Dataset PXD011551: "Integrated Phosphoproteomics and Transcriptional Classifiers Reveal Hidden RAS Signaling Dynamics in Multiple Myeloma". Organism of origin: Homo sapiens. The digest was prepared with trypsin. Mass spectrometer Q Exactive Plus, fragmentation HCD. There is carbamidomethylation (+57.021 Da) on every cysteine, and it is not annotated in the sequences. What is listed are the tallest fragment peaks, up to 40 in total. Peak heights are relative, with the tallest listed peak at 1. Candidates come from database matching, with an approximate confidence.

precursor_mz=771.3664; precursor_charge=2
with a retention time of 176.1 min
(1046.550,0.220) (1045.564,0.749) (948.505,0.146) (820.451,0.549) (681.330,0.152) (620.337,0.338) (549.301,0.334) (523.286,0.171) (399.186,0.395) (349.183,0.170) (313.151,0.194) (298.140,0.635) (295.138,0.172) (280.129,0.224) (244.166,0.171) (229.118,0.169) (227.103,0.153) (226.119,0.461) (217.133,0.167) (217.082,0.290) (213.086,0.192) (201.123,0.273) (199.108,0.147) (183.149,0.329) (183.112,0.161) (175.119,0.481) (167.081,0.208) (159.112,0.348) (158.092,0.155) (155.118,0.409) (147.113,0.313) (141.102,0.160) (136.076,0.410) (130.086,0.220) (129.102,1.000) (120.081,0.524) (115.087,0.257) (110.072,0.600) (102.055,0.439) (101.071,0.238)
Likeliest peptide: S[Phospho]LDTPQSLASLSSR (60%) or SLDT[Phospho]PQSLASLSSR (40%)
Protein: Protein WWC3 (WWC3, Q9ULE0) | Residues: 566-579 | Organism: Homo sapiens | Measured neutral mass: 1540.718 Da
Interpreted peaks for the first candidate:
m/z 101.071: immonium Q
m/z 158.092: y1-NH3
m/z 175.119: y1
m/z 183.112: b2-H3PO4
m/z 295.138: PQS-H2O internal
m/z 298.140: b3-H3PO4
m/z 313.151: PQS internal
m/z 349.183: y3
m/z 399.186: b4-H3PO4
m/z 523.286: y10^2
m/z 549.301: y5
m/z 620.337: y6
m/z 820.451: y8
m/z 948.505: y9
m/z 1045.564: y10